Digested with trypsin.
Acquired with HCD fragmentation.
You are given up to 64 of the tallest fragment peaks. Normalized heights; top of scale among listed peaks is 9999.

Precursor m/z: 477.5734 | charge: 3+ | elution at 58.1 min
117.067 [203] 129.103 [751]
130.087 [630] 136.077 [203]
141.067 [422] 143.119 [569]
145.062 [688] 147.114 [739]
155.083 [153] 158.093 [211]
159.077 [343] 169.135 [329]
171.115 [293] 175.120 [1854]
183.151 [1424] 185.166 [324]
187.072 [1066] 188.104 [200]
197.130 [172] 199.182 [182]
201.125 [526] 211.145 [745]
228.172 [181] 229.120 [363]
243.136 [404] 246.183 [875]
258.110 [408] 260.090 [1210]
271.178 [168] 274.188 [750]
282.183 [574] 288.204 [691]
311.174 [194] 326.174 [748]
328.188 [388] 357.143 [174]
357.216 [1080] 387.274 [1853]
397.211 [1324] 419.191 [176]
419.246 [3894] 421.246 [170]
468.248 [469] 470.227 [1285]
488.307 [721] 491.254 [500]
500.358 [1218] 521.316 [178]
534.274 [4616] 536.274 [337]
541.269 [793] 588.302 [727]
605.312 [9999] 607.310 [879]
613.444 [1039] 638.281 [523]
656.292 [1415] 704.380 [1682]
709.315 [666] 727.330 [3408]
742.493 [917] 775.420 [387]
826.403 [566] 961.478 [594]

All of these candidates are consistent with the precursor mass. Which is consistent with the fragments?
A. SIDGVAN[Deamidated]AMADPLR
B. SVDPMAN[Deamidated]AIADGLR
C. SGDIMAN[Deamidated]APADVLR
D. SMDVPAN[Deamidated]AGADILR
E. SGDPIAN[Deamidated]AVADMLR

SGDPIAN[Deamidated]AVADMLR (E). Matches (b and y ions) = 3 for A, 2 for B, 5 for C, 2 for D and 16 for E.

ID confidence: very high
What each peak is: 117.07 = a(2) | 143.12 = int AV-28 | 145.06 = b(2) | 158.09 = y(1)-17 | 159.08 = int AN[Deamidated]-28 | 171.12 = int AV | 175.12 = y(1) | 183.15 = int PI-28 | 187.07 = int AN[Deamidated] | 211.15 = int PI | 258.11 = int AN[Deamidated]A | 260.09 = b(3) | 271.18 = y(2)-17 | 282.18 = int PIA | 288.20 = y(2) | 326.17 = int DPI | 357.14 = b(4) | 397.21 = int DPIA | 419.25 = y(3) | 468.25 = int PIAN[Deamidated]A | 470.23 = b(5) | 534.27 = y(4) | 541.27 = b(6) | 605.31 = y(5) | 638.28 = b(7)-18 | 656.29 = b(7) | 704.38 = y(6) | 709.32 = b(8)-18 | 727.33 = b(8) | 775.42 = y(7) | 826.40 = b(9) | 961.48 = y(9)